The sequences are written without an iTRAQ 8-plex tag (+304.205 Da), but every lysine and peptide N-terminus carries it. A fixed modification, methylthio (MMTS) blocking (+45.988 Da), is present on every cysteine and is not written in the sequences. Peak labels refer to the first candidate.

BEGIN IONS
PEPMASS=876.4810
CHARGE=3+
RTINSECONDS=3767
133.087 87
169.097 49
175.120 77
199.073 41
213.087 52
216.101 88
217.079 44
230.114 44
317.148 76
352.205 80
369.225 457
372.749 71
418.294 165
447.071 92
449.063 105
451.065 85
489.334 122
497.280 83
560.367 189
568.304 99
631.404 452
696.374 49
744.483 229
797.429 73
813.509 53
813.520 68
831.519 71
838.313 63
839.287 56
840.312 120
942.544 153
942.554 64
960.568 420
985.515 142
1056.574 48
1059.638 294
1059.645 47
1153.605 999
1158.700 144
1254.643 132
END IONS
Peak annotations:
y1 +R	175.120
y3 +PP	369.225
y5 +GA	497.280
y7 +QA	696.374
y8 +T	797.429
y10 +ST	985.515
y12 +PA	1153.605
y13 +T	1254.643
b1 +L	418.294
b2 +A	489.334
b3 +A	560.367
b4 +A	631.404
b5 +I	744.483
b6 +S	831.519
b7 +E	960.568
b8 +V	1059.638
b9 +V	1158.700
y3-NH3	352.205
y12-H2O^2	568.304
b6-H2O	813.509
b7-H2O	942.554
int(PA)	169.097
int(QT)	230.114
Sequences that fit:
1. LAAAISEVVSQTPASTTQAGAPPR (confidence 99%)
Elemental formula: C106[13C]7H191N32[15N]O38; Calculated mass: 2626.4233 Da; Error: -0.8 ppm; Share of listed intensity explained: 78%; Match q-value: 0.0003; Residues the ladder does not order: S10-Q11, P13-A14, S15-T16, Q18-A19, G20-A21

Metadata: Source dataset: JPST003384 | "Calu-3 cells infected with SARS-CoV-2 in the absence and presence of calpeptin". Sample: Homo sapiens. The sample: strain: Calu-3; material: cells. Protease: trypsin. Note that the instrument was TripleTOF 5600.